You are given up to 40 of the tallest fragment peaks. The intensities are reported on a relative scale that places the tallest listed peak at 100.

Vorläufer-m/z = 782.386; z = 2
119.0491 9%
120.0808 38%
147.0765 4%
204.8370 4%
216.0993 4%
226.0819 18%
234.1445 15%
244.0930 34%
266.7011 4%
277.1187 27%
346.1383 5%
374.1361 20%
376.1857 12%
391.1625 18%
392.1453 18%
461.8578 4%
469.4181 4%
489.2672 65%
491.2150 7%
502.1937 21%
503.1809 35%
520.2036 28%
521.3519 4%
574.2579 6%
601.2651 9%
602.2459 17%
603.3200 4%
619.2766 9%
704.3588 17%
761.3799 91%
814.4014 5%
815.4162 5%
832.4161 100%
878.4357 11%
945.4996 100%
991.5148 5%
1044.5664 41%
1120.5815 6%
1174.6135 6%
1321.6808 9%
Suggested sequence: QDFEVLAGTNPSASK (prob. 0.99)
Mods: none
Chemical formula: C67H106N18O25
Monoisotopic mass: 1562.7577 Da
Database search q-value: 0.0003
Species: Flavobacterium johnsoniae
Peak labels: 120.0808 (imm. F); 216.0993 (a2); 226.0819 (b2-18); 234.1445 (y2); 244.0930 (b2); 277.1187 (internal FE); 374.1361 (b3-17); 376.1857 (internal FEV); 391.1625 (b3); 392.1453 (internal DFE); 489.2672 (y5); 491.2150 (internal DFEV); 502.1937 (b4-18); 503.1809 (b4-17); 520.2036 (b4); 601.2651 (b5-18); 602.2459 (b5-17); 619.2766 (b5); 704.3588 (y7); 761.3799 (y8); 814.4014 (y9-18); 832.4161 (y9); 945.4996 (y10); 1044.5664 (y11)

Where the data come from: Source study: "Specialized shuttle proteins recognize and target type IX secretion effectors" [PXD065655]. The sample was sourced from Flavobacterium johnsoniae. Experimental condition: strain: CJ1827 (streptomycin-resistant derivative of ATCC 17061); material: cell lysate; medium: Casitone Yeast Extract (CYE); extract: anti-GFP co-immunoprecipitation after DSSO cross-linking. The proteins underwent trypsin digestion. The instrument used was Q Exactive Plus. Note that fragments of known charge are reported as if singly charged.